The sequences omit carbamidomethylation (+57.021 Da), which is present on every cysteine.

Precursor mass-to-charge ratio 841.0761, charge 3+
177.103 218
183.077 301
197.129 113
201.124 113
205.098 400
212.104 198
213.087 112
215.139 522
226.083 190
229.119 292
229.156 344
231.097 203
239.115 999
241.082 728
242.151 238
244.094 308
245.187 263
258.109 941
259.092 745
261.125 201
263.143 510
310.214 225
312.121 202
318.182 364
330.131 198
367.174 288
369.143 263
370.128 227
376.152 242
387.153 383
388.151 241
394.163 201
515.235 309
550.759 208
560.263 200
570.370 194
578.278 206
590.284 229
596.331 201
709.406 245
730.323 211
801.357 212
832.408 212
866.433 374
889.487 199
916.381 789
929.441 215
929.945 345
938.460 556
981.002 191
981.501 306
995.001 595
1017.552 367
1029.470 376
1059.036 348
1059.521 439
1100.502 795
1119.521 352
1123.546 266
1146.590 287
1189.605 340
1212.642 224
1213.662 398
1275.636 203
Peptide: THQSFEADLAPLGHQVSGIQEEAG 0.99
Monoisotopic mass: 2520.1881 Da
Bonds covered: 12 of 23
Species: Nematostella vectensis
Precursor neutral mass: 2520.206 Da
Peptide ends: one end was not made by the enzyme
Stretches of unproven order: T1-H2, S4-E6, P11-V16, S17-G18, E22-G24
Annotated peaks: 239.115 = b2 | 258.109 = y3-H2O | 312.121 = internal EEA-H2O | 330.131 = internal EEA | 367.174 = b3 | 387.153 = y4-H2O | 515.235 = b9++ | 550.759 = b10++ | 590.284 = b11-H2O++ | 730.323 = b6 | 801.357 = b7 | 866.433 = b16++ | 916.381 = b8 | 929.441 = b18-H2O++ | 929.945 = b18-NH3++ | 938.460 = b18++ | 995.001 = b19++ | 1029.470 = b9 | 1059.036 = b20++ | 1100.502 = b10 | 1123.546 = b21++

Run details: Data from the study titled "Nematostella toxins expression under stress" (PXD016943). Organism(s): Nematostella vectensis. Recorded for this sample: material: whole polyps (3 females pooled); strain: North Carolina population; treatment: control (20 °C, normal conditions). Peptides were generated by digestion with trypsin. These are HCD spectra acquired on Q Exactive.